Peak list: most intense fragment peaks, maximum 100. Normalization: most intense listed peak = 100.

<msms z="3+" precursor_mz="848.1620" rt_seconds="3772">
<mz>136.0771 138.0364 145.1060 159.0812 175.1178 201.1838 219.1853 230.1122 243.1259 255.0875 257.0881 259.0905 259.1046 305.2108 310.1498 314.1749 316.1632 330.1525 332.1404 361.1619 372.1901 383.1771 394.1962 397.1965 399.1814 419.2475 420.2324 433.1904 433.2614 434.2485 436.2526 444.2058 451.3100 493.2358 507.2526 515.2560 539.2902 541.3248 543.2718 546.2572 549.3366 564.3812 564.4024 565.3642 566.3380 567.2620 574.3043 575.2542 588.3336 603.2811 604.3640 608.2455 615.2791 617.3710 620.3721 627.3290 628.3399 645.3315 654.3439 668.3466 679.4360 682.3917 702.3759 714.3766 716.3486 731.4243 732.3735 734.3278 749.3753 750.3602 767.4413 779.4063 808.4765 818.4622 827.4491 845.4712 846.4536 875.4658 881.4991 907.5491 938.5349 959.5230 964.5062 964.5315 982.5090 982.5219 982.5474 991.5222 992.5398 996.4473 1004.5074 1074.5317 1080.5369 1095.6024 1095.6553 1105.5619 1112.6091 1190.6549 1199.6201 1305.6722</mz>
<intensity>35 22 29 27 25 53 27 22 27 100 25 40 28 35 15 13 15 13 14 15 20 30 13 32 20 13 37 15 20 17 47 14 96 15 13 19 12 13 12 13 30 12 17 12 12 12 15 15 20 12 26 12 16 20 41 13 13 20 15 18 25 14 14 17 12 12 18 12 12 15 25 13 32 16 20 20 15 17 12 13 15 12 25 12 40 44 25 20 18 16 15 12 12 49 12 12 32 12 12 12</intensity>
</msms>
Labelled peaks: 451.3100 (y1), 1095.6024 (b7), 436.2526 (b1), 982.5219 (b6), 620.3721 (b3), 305.2108 (whole tag), 808.4765 (y4), 549.3366 (b2), 767.4413 (b4), 679.4360 (y3), 564.4024 (y2), 907.5491 (y5), 566.3380 (y7-NH3 2+), 881.4991 (b5), 964.5315 (b6-H2O)
Candidate: [iTRAQ8plex]-MIAFNTLVVTQLVEDIK[iTRAQ8plex]
Est. probability: 0.99
Alternative assignments: none found
Formula: C102[13C]14H196N26[15N]2O32S | Calculated monoisotopic mass: 2541.4702 Da | Share of listed intensity explained: 23% | Backbone bonds with an ion: 12 of 16 | Residues whose order the peaks leave open: V8-L12

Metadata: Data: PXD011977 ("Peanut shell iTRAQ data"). Sample: Arachis hypogaea. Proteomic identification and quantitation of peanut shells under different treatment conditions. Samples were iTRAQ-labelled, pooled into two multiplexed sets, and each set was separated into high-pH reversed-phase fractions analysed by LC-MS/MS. Experimental condition: run type: fraction series; material: shell; extract: high-pH reversed-phase peptide fraction; itraq channels: mixed treatment conditions. Enzyme: trypsin. The instrument was TripleTOF 5600.